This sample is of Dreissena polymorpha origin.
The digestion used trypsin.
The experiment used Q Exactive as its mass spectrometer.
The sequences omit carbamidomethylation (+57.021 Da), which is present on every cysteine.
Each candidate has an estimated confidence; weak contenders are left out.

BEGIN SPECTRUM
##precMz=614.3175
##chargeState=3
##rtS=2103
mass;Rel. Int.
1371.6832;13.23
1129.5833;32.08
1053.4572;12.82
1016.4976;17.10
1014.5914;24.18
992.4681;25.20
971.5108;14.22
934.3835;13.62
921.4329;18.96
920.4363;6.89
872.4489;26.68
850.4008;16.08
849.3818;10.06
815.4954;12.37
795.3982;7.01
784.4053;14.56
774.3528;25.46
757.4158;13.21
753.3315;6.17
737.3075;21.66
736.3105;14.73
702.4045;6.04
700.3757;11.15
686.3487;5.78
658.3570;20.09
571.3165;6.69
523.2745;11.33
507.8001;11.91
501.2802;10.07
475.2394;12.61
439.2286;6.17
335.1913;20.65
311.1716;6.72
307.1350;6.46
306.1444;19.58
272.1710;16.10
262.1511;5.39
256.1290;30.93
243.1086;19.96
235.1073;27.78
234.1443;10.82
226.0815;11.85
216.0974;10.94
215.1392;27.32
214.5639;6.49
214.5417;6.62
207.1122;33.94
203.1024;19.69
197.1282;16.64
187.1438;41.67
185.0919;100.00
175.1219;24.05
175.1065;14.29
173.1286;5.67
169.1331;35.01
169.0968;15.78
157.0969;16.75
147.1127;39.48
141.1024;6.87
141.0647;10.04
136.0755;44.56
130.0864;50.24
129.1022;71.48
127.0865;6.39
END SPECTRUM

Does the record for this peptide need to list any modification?
No.

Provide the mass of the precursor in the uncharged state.
Multiplying (m/z − 1.00728) by 3 gives a neutral mass of 1839.931 Da.

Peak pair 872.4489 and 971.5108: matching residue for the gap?
Measured gap 99.0619 versus residue mass 99.0684: a match to valine (V).

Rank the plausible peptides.
TTAPVNQGTVDVSHVTSK
Reliability: 99%
Lower-ranked matches: -

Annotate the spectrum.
{"129.10": "y(1)-H2O", "130.09": "y(1)-NH3", "147.11": "y(1)", "175.11": "a(2)", "185.09": "b(2)-H2O", "203.10": "b(2)", "234.14": "y(2)", "256.13": "b(3)-H2O", "311.17": "internal PVN", "335.19": "y(3)", "439.23": "internal PVNQ", "523.27": "y(15)^3", "571.32": "y(5)", "658.36": "y(6)", "686.35": "y(13)^2", "757.42": "y(7)", "784.41": "y(15)^2", "795.40": "b(16)-H2O^2", "872.45": "y(8)", "971.51": "y(9)", "1129.58": "y(11)", "1371.68": "y(13)"}